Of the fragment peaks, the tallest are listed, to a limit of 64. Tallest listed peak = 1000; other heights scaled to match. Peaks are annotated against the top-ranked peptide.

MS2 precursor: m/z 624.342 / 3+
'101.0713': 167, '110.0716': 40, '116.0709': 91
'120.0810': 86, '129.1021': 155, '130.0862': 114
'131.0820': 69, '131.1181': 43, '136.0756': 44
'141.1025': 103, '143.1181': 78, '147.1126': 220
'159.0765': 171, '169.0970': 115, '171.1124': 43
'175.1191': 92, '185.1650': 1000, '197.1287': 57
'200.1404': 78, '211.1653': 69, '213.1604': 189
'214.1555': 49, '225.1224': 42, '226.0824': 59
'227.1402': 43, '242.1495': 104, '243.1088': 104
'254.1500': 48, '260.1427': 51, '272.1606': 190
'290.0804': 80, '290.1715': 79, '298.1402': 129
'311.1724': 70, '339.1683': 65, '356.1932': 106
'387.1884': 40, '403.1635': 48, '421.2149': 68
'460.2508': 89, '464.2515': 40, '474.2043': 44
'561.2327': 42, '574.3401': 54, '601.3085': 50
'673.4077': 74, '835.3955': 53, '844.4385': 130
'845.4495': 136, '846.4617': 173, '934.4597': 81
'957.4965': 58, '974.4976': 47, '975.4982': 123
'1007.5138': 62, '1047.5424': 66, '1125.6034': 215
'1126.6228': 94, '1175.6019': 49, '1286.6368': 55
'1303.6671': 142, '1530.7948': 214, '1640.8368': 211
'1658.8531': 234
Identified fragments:
147.1126: y1
290.1715: y2
421.2149: y3
835.3955: y6
934.4597: y7
1047.5424: y8
1175.6019: y9
1303.6671: y10
1530.7948: y12
1658.8531: y13
213.1604: b2
129.1021: y1-H2O
130.0862: y1-NH3
272.1606: y2-H2O
1286.6368: y10-NH3
1640.8368: y13-H2O
185.1650: a2
214.1555: internal IQ-CO
242.1495: internal IQ
243.1088: internal QN
356.1932: internal IQN
101.0713: immonium Q
Call: VIQNIQQIVREEME[+14.0157]K [probable, 90%]
Modified residues: methylation on E14
Elemental formula: C80H139N23O26S
Theoretical neutral mass: 1869.9982 Da
Share of listed intensity explained: 53%
Bonds covered: 10 of 14
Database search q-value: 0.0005
From protein: Proline--tRNA ligase (proS, O31755)
Protein positions: 49-63

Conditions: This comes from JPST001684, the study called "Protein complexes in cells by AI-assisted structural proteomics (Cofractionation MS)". The sample was sourced from Bacillus subtilis subsp. subtilis str. 168. The sample: strain: 168. Enzymatic digestion was performed using trypsin. Tandem mass spectra were obtained on Q Exactive.